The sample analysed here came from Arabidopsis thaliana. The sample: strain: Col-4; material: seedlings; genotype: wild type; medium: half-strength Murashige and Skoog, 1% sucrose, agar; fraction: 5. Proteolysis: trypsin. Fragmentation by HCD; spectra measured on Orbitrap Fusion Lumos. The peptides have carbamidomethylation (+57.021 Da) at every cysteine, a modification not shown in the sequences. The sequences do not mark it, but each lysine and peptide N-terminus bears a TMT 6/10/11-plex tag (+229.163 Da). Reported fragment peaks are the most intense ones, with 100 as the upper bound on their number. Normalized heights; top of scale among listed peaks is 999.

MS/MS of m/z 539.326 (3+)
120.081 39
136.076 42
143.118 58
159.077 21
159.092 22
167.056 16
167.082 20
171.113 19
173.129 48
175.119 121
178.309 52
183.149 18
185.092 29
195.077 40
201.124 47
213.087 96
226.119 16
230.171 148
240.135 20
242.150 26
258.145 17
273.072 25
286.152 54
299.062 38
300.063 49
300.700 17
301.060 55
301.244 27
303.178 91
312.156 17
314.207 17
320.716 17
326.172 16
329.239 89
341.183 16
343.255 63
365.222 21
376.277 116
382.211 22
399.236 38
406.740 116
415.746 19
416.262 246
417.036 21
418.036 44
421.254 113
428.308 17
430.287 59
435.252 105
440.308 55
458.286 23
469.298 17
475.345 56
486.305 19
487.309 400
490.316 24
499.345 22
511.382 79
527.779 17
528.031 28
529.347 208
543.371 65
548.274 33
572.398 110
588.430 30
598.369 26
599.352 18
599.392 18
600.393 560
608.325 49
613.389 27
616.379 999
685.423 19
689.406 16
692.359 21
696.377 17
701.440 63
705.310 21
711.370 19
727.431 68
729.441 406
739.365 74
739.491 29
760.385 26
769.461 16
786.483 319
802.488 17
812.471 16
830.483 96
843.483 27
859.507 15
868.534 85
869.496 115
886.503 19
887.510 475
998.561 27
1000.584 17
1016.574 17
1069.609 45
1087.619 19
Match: VTGLETGISLLQR (confidence 0.99)
Mods: only the fixed ones | Chemical formula: C68[13C]4H127N18[15N]O22 | Monoisotopic mass: 1614.9508 Da | Share of listed intensity explained: 69% | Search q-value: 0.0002 | Protein: Protein NRT1/ PTR FAMILY 2.10 (NPF2.10, Q944G5) | Location: 441-453 | Precursor neutral mass: 1614.956 Da | Order not fixed by the main ion series: none
Peaks accounted for: 143.118 [int(GL-CO)], 159.077 [int(TG)], 171.113 [int(GL)], 173.129 [int(IS-CO)], 175.119 [y1], 201.124 [int(IS)], 230.171 [cleaved tag], 240.135 [int(GIS-H2O)], 242.150 [int(LQ)], 258.145 [int(GIS)], 286.152 [y2-NH3], 301.244 [a1], 303.178 [y2], 314.207 [int(ISL)], 329.239 [b1], 399.236 [y3-NH3], 416.262 [y3], 430.287 [b2], 469.298 [b3-H2O], 487.309 [b3], 529.347 [y4], 572.398 [a4], 598.369 [y5-H2O], 599.352 [y5-NH3], 600.393 [b4], 616.379 [y5], 701.440 [a5], 729.441 [b5], 769.461 [y7-NH3], 786.483 [y7], 802.488 [a6], 812.471 [b6-H2O], 830.483 [b6], 859.507 [a7], 869.496 [b7-H2O], 887.510 [b7], 998.561 [y9-H2O], 1000.584 [b8], 1016.574 [y9], 1069.609 [b9-H2O], 1087.619 [b9]